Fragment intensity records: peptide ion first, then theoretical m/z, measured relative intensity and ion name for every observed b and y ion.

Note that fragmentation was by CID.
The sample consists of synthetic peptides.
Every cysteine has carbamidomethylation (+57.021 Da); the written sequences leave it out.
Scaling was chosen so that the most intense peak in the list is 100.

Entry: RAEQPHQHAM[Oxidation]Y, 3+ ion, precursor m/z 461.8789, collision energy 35
[
179.098 1 = b3^2,
182.081 5 = y1,
228.146 1 = b2,
243.127 1 = b4^2,
269.110 1 = y4^2,
291.653 1 = b5^2,
329.117 13 = y2,
333.139 1 = y5^2,
357.188 5 = b3,
360.183 4 = b6^2,
400.154 5 = y3,
401.669 100 = y6^2,
424.212 5 = b7^2,
450.195 7 = y7^2,
485.247 7 = b4,
492.742 28 = b8^2,
514.224 7 = y8^2,
528.260 44 = b9^2,
537.213 3 = y4,
578.746 4 = y9^2,
582.299 1 = b5,
601.778 32 = b10^2,
614.264 1 = y10^2,
665.271 2 = y5,
719.358 1 = b6,
802.330 1 = y6,
847.417 2 = b7,
899.383 1 = y7
]

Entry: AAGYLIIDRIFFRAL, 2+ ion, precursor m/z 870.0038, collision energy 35
[
359.240 3 = y3,
363.166 5 = b4,
461.785 100 = y7^2,
476.250 16 = b5,
487.277 2 = b9^2,
506.309 6 = y4,
519.298 3 = y8^2,
543.819 2 = b10^2,
575.840 3 = y9^2,
589.334 15 = b6,
617.353 1 = b11^2,
632.382 6 = y10^2,
653.377 18 = y5,
688.924 3 = y11^2,
690.887 2 = b12^2,
702.419 6 = b7,
766.461 16 = y6,
768.938 79 = b13^2,
798.967 8 = y13^2,
804.456 24 = b14^2,
817.445 17 = b8,
834.485 7 = y14^2,
922.562 73 = y7,
973.547 11 = b9,
1037.589 2 = y8,
1086.631 10 = b10,
1150.673 2 = y9,
1233.699 14 = b11,
1263.757 1 = y10,
1376.841 1 = y11,
1380.767 7 = b12,
1596.926 1 = y13
]

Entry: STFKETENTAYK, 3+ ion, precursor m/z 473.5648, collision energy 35
[
147.113 1 = y1,
189.087 11 = b2,
191.110 1 = y3^2,
241.634 1 = y4^2,
297.150 1 = b5^2,
298.656 2 = y5^2,
310.176 2 = y2,
336.155 1 = b3,
347.674 1 = b6^2,
363.177 1 = y6^2,
381.213 6 = y3,
412.195 6 = b7^2,
413.701 1 = y7^2,
464.250 10 = b4,
469.217 1 = b8^2,
478.222 1 = y8^2,
482.261 4 = y4,
519.741 3 = b9^2,
542.269 6 = y9^2,
555.259 1 = b10^2,
593.293 1 = b5,
596.304 10 = y5,
615.804 100 = y10^2,
636.791 2 = b11^2,
666.328 3 = y11^2,
694.341 1 = b6,
725.346 1 = y6,
823.383 1 = b7,
826.394 1 = y7,
937.426 1 = b8,
955.437 1 = y8,
1038.474 1 = b9,
1083.532 1 = y9,
1109.511 1 = b10
]

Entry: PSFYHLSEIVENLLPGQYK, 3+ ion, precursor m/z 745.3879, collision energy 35
[
248.132 1 = y4^2,
296.658 1 = y5^2,
310.176 3 = y2,
316.645 1 = b5^2,
332.160 1 = b3,
353.200 1 = y6^2,
373.187 1 = b6^2,
416.703 1 = b7^2,
438.235 1 = y3,
466.764 1 = y8^2,
481.224 3 = b8^2,
495.224 3 = b4,
495.256 3 = y4,
531.285 2 = y9^2,
537.766 11 = b9^2,
580.819 1 = y10^2,
587.301 9 = b10^2,
592.309 100 = y5,
632.283 3 = b5,
637.361 1 = y11^2,
651.822 17 = b11^2,
701.882 3 = y12^2,
705.393 43 = y6,
708.843 17 = b12^2,
745.367 1 = b6,
745.398 1 = y13^2,
765.385 63 = b13^2,
801.940 1 = y14^2,
818.477 7 = y7,
821.927 66 = b14^2,
832.399 1 = b7,
870.454 3 = b15^2,
870.470 3 = y15^2,
898.965 1 = b16^2,
932.520 10 = y8,
952.002 1 = y16^2,
961.441 4 = b8,
962.994 6 = b17^2,
1025.536 1 = y17^2,
1044.526 7 = b18^2,
1061.563 8 = y9,
1069.052 1 = y18^2,
1074.526 7 = b9,
1160.631 2 = y10,
1173.594 5 = b10,
1273.715 1 = y11,
1302.636 2 = b11,
1402.758 1 = y12,
1416.679 1 = b12,
1489.790 1 = y13,
1529.763 1 = b13,
1642.848 1 = b14
]

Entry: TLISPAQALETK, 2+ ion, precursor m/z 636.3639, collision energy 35
[
215.139 24 = b2,
248.160 4 = y2,
328.223 16 = b3,
345.195 1 = y6^2,
377.203 4 = y3,
380.714 1 = y7^2,
415.255 16 = b4,
429.240 30 = y8^2,
472.756 8 = y9^2,
490.287 4 = y4,
512.308 1 = b5,
529.298 61 = y10^2,
561.324 4 = y5,
583.345 1 = b6,
585.840 3 = y11^2,
689.383 3 = y6,
711.404 2 = b7,
760.420 3 = y7,
782.441 3 = b8,
857.473 74 = y8,
895.525 5 = b9,
944.505 100 = y9,
1024.567 5 = b10,
1057.589 54 = y10,
1125.615 1 = b11
]

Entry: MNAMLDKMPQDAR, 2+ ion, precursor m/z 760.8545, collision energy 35
[
246.091 41 = b2,
246.156 41 = y2,
317.128 27 = b3,
359.171 2 = y6^2,
361.183 4 = y3,
423.219 2 = y7^2,
448.168 6 = b4,
468.211 5 = b8^2,
480.732 2 = y8^2,
489.242 4 = y4,
537.274 3 = y9^2,
561.252 10 = b5,
586.294 100 = y5,
602.794 10 = y10^2,
638.280 19 = b11^2,
638.313 19 = y11^2,
673.799 3 = b12^2,
676.279 17 = b6,
695.334 13 = y12^2,
717.335 66 = y6,
804.374 11 = b7,
845.430 53 = y7,
935.415 55 = b8,
960.457 54 = y8,
1032.468 1 = b9,
1073.541 34 = y9,
1160.526 4 = b10,
1204.581 9 = y10,
1275.553 69 = b11,
1275.618 69 = y11,
1346.590 4 = b12,
1389.661 1 = y12
]

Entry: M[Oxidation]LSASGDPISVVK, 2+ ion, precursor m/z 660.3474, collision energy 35
[
246.181 10 = y2,
261.127 45 = b2,
345.250 2 = y3,
348.159 17 = b3,
379.226 1 = y7^2,
419.196 9 = b4,
432.282 16 = y4,
451.253 1 = y9^2,
506.228 14 = b5,
530.288 3 = y11^2,
545.366 7 = y5,
563.249 4 = b6,
586.830 1 = y12^2,
642.419 69 = y6,
678.276 16 = b7,
757.445 14 = y7,
775.329 3 = b8,
814.467 56 = y8,
888.413 10 = b9,
901.499 73 = y9,
972.536 60 = y10,
975.445 4 = b10,
1059.568 100 = y11,
1074.514 15 = b11,
1172.652 5 = y12,
1173.582 14 = b12
]

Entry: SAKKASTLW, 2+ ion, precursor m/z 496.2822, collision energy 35
[
159.076 14 = b2,
205.097 62 = y1,
208.137 1 = b4^2,
287.171 3 = b3,
318.181 25 = y2,
337.695 1 = b7^2,
353.200 3 = y6^2,
394.237 22 = b8^2,
415.266 8 = b4,
417.248 51 = y7^2,
419.229 3 = y3,
452.766 11 = y8^2,
486.303 16 = b5,
506.261 2 = y4,
573.336 14 = b6,
577.298 3 = y5,
674.383 20 = b7,
705.393 28 = y6,
787.467 100 = b8,
833.488 18 = y7,
904.525 1 = y8
]

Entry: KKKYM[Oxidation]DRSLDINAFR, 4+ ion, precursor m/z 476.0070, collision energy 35
[
161.597 1 = y2^2,
175.119 7 = y1,
183.457 1 = b4^3,
197.116 3 = y3^2,
232.468 1 = b5^3,
254.137 8 = y4^2,
257.197 1 = b2,
270.811 1 = b6^3,
274.681 1 = b4^2,
310.679 5 = y5^2,
322.187 31 = y2,
348.199 1 = b5^2,
364.537 1 = y9^3,
368.193 1 = y6^2,
385.292 2 = b3,
393.224 63 = y3,
402.879 2 = y10^3,
405.713 1 = b6^2,
427.892 100 = b10^3,
451.891 26 = y11^3,
465.587 17 = b11^3,
483.763 1 = b7^2,
503.601 45 = b12^3,
506.245 4 = y12^3,
507.267 71 = y4,
527.279 15 = b8^2,
527.280 15 = b13^3,
546.301 3 = y9^2,
548.355 2 = b4,
548.944 7 = y13^3,
576.303 2 = b14^3,
583.821 3 = b9^2,
591.642 34 = y14^3,
620.352 17 = y5,
641.335 58 = b10^2,
677.333 1 = y11^2,
695.391 1 = b5,
697.877 47 = b11^2,
735.378 1 = y6,
754.898 14 = b12^2,
758.864 3 = y12^2,
790.417 4 = b13^2,
810.418 1 = b6,
822.912 3 = y13^2,
848.462 1 = y7,
863.951 1 = b14^2,
935.495 1 = y8,
966.519 1 = b7,
1053.551 1 = b8
]

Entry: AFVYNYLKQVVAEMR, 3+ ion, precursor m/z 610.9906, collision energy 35
[
175.119 1 = y1,
219.113 4 = b2,
303.157 5 = y5^2,
306.159 14 = y2,
318.181 3 = b3,
352.692 1 = y6^2,
416.721 2 = y7^2,
435.202 24 = y3,
480.768 2 = y8^2,
481.245 4 = b4,
500.269 5 = b8^2,
506.239 99 = y4,
537.310 3 = y9^2,
564.298 62 = b9^2,
595.287 3 = b5,
605.308 45 = y5,
663.366 100 = b11^2,
675.864 6 = y11^2,
698.885 33 = b12^2,
704.376 7 = y6,
757.395 25 = y12^2,
758.351 8 = b6,
763.406 8 = b13^2,
806.929 49 = y13^2,
828.926 2 = b14^2,
832.435 4 = y7,
871.435 5 = b7,
880.464 1 = y14^2,
960.530 1 = y8,
999.530 8 = b8,
1073.614 1 = y9,
1127.588 18 = b9,
1226.657 6 = b10,
1325.725 1 = b11
]

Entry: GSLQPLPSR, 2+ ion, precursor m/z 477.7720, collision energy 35
[
145.061 1 = b2,
175.119 1 = y1,
236.648 1 = y4^2,
258.145 8 = b3,
262.151 1 = y2,
285.174 1 = y5^2,
349.203 9 = y6^2,
359.204 12 = y3,
386.203 34 = b4,
405.745 9 = y7^2,
472.288 1 = y4,
483.256 1 = b5,
569.341 100 = y5,
596.340 7 = b6,
693.393 1 = b7,
697.399 6 = y6,
780.425 1 = b8,
810.483 1 = y7
]

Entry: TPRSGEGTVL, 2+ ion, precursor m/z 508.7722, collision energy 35
[
199.108 1 = b2,
231.170 12 = y2,
250.135 1 = b5^2,
332.218 1 = y3,
343.167 1 = b7^2,
355.209 5 = b3,
389.239 1 = y4,
393.691 11 = b8^2,
442.241 1 = b4,
443.225 100 = b9^2,
458.248 4 = y9^2,
518.282 1 = y5,
575.304 1 = y6,
628.305 7 = b6,
662.336 2 = y7,
685.326 5 = b7,
786.374 37 = b8,
818.437 1 = y8,
885.442 18 = b9,
915.489 1 = y9
]

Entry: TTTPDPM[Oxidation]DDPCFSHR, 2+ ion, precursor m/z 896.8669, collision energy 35
[
304.150 1 = b3,
312.178 1 = y2,
399.210 6 = y3,
459.698 2 = y7^2,
516.230 9 = b5,
517.211 3 = y8^2,
546.278 3 = y4,
613.283 1 = b6,
639.255 73 = y10^2,
706.309 5 = y5,
745.295 56 = y12^2,
760.318 2 = b7,
795.819 33 = y13^2,
803.362 100 = y6,
846.343 8 = y14^2,
875.345 20 = b8,
918.389 27 = y7,
990.372 29 = b9,
1033.416 5 = y8,
1087.425 1 = b10,
1277.504 51 = y10,
1392.531 2 = y11,
1394.524 2 = b12,
1489.583 8 = y12,
1590.631 1 = y13,
1618.615 7 = b14
]